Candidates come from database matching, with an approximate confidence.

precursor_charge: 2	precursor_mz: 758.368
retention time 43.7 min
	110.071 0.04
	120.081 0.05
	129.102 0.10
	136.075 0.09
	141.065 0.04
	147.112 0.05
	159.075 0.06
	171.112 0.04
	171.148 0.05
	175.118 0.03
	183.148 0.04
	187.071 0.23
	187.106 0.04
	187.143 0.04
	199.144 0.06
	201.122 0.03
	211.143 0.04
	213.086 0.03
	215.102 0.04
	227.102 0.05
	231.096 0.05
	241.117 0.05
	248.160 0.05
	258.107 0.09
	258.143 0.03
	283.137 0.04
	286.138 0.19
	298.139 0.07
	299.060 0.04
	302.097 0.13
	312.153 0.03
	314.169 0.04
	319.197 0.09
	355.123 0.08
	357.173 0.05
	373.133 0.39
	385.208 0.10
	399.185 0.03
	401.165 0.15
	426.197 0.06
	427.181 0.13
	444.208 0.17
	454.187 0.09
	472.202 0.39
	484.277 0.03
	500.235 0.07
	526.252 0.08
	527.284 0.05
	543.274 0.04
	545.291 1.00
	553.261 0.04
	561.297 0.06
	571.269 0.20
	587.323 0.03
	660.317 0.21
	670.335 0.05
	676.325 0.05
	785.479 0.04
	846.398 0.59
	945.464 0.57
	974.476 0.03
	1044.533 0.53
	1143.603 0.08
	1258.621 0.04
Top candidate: ADADVVVWDPEATK
Match probability: 99%
PTMs: none
Monoisotopic mass: 1514.7253 Da
Cleavages seen: 11 of 13
Organism: Homo sapiens
Neutral mass: 1514.721 Da
Stretches of unproven order: A1-D2, P10-E11
Peak assignments: 129.102 is y1-H2O | 147.112 is y1 | 159.075 is a2 | 171.148 is VV-CO internal | 187.071 is b2 | 187.106 is DV-CO internal | 199.144 is VV internal | 213.086 is DP internal | 215.102 is DV internal | 227.102 is PE internal | 248.160 is y2 | 258.107 is b3 | 286.138 is ADV internal | 298.139 is PEA internal | 302.097 is DAD internal | 314.169 is DVV internal | 319.197 is y3 | 355.123 is b4-H2O | 373.133 is b4 | 385.208 is ADVV internal | 399.185 is PEAT internal | 401.165 is DADV internal | 444.208 is a5 | 454.187 is b5-H2O | 472.202 is b5 | 527.284 is y5-H2O | 543.274 is a6 | 545.291 is y5 | 553.261 is b6-H2O | 571.269 is b6 | 660.317 is y6 | 670.335 is b7 | 846.398 is y7 | 945.464 is y8 | 1044.533 is y9 | 1143.603 is y10 | 1258.621 is y11

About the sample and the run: Sampled organism(s): Homo sapiens. Fragmentation | HCD.